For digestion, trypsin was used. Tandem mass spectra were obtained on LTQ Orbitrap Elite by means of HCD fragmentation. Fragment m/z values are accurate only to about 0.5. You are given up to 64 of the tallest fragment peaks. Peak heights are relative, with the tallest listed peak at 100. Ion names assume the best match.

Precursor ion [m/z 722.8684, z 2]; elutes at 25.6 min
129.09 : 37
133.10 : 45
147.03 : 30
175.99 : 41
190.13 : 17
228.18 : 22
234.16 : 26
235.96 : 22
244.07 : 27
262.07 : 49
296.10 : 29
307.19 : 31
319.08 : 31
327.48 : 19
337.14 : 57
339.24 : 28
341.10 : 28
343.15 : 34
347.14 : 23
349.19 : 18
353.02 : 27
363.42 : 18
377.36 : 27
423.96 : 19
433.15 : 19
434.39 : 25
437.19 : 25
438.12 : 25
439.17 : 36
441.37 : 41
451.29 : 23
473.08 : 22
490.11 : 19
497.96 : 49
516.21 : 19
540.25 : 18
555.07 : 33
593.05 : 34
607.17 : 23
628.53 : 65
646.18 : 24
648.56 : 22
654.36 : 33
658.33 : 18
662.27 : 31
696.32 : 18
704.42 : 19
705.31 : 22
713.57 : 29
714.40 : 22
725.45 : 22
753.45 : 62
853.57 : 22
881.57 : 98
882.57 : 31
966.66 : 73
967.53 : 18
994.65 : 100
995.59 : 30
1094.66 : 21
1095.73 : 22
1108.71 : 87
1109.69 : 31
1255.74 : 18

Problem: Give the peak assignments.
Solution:
mz,ion
129.09,a1+
133.10,y1+
190.13,y2+
337.14,y3+
377.36,b7++
433.15,y4-H2O+
441.37,b8++
451.29,y4+
497.96,b9++
540.25,b5+
555.07,b10++
628.53,b11++
654.36,b6+
753.45,b7+
881.57,b8+
882.57,b8+ isotope
994.65,b9+
995.59,b9+ isotope
1108.71,b10+
1109.69,b10+ isotope
1255.74,b11+

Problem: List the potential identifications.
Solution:
#1 RPTGQNVQINFGN (confident)

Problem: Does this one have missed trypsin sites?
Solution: Zero.

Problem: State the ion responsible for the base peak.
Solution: That peak, m/z 994.65, is b9+: the first 9 residues (RPTGQNVQI), charge 1+.